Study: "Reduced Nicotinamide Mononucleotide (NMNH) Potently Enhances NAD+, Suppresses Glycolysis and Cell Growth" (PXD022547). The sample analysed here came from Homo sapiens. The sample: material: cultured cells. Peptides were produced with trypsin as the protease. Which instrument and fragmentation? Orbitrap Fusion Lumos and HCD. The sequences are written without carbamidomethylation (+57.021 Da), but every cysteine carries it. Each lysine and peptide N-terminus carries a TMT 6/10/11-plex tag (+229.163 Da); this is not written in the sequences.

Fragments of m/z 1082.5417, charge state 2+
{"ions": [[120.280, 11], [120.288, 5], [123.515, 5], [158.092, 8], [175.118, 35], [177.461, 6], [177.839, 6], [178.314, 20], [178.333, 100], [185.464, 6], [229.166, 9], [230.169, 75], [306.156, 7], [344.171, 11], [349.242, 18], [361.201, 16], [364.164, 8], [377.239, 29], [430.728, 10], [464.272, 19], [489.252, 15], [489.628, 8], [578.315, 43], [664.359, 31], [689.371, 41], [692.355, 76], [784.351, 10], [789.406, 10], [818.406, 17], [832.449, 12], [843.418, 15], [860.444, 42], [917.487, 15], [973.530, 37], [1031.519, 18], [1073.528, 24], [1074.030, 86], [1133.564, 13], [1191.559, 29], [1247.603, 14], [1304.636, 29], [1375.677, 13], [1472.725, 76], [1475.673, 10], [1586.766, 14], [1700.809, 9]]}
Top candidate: FSNNPALCNVESIQWR
Probability correct: 99%
Calculated monoisotopic mass: 2163.0734 Da
Error: -2.1 ppm
Matched intensity: 80%
Source protein: Epidermal growth factor receptor (EGFR, P00533)
Residues: 150-165
Organism: Homo sapiens
Observed mass: 2163.069 Da
Residues the ladder does not order: S12-I13
Matched peaks:
| m/z | ion |
|---|---|
| 1074.030 | precursor-NH3++ |
| 692.355 | b4 |
| 1472.725 | y12 |
| 230.169 | intact tag |
| 578.315 | b3 |
| 860.444 | b6 |
| 689.371 | y5 |
| 973.530 | b7 |
| 175.118 | y1 |
| 664.359 | a4 |
| 377.239 | b1 |
| 1304.636 | y10 |
| 1191.559 | y9 |
| 1073.528 | precursor-H2O++ |
| 464.272 | b2 |
| 349.242 | a1 |
| 1031.519 | y8 |
| 818.406 | y6 |
| 361.201 | y2 |
| 843.418 | b6-NH3 |
| 489.252 | y3 |
| 917.487 | y7 |
| 1586.766 | y13 |
| 1247.603 | b9 |
| 1375.677 | y11 |
| 1133.564 | b8 |
| 832.449 | a6 |
| 344.171 | y2-NH3 |
| 789.406 | b5 |
| 1700.809 | y14 |
| 158.092 | y1-NH3 |